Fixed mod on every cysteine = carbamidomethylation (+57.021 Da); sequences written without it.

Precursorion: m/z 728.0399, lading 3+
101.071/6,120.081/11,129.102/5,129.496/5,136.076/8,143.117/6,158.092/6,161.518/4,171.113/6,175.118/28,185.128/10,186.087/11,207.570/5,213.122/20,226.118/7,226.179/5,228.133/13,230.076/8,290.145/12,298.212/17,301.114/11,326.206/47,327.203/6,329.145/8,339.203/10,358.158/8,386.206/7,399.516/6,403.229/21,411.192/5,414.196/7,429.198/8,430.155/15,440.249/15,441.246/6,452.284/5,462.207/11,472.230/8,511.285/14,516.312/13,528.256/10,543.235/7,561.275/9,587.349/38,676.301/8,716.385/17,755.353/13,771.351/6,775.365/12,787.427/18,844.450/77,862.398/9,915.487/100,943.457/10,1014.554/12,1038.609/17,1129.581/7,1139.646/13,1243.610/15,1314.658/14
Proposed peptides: {"(fo)-ALINADELANDVAGAEALLDR": "90%"}
Monoisotopic mass: 2181.0913 Da | Explained intensity: 73% | Backbone bonds with an ion: 17 of 20 | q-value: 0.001 | Order not fixed by the main ion series: A1-L2, D6-E7, A9-N10
Ions assigned: y9 = 915.49, y8 = 844.45, b3 = 326.21, y5 = 587.35, y1 = 175.12, y3 = 403.23, b2 = 213.12, y7 = 787.43, a3 = 298.21, y6 = 716.39, int NADE = 430.16, b4 = 440.25, b5 = 511.29, y13 = 1314.66, y4 = 516.31, b7 = 755.35, int IN = 228.13, y2 = 290.15, y10 = 1014.55, int NA = 186.09, int NAD = 301.11, a2 = 185.13, int ND = 230.08, int NDV = 329.15, int ADEL = 429.20, int DEL = 358.16, y11 = 1129.58, y3-NH3 = 386.21, int INAD = 414.20, int VA = 171.11, y1-NH3 = 158.09, b4 isotope = 441.25, int VA-CO = 143.12

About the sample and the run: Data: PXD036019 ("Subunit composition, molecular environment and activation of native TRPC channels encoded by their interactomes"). The study's record names Mus musculus and Rattus norvegicus. Conditions of this sample: material: brain plasma membrane-enriched fraction; genotype: TRPC1 knockout; treatment: affinity purification with anti-TRPC1 antibodies (1A+1B); extract: solubilised in ComplexioLyte CL-91. The proteins were cleaved with trypsin.